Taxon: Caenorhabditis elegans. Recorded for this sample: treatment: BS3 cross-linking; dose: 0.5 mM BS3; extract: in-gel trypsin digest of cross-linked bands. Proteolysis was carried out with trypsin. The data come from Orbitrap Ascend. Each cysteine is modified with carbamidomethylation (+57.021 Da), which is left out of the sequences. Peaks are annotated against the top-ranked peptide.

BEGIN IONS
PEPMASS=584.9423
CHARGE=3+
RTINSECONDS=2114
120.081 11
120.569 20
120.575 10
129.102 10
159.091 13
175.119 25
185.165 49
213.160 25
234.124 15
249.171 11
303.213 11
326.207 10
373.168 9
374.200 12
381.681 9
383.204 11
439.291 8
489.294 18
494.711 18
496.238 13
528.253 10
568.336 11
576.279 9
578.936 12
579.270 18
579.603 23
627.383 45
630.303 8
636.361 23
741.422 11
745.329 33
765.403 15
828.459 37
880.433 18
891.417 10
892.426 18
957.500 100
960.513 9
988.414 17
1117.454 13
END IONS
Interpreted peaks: 175.119: y1, 303.213: y2, 489.294: y3, 636.361: y4, 765.403: y5, 383.204: y5++, 880.433: y6, 630.303: b5, 745.329: b6, 373.168: b6++, 988.414: b8, 494.711: b8++, 1117.454: b9, 374.200: y5-H2O++, 496.238: y7-NH3++, 578.936: precursor-H2O+++, 579.270: precursor-NH3+++, 120.081: F immonium, 159.091: W immonium, 579.603: precursor-NH3+++ isotope
Suggested sequence: [+43.0058]-MGRIEDQDEFWKR [moderate, 65%]; other [very low, 35%]
Precursor neutral mass: 1751.805 Da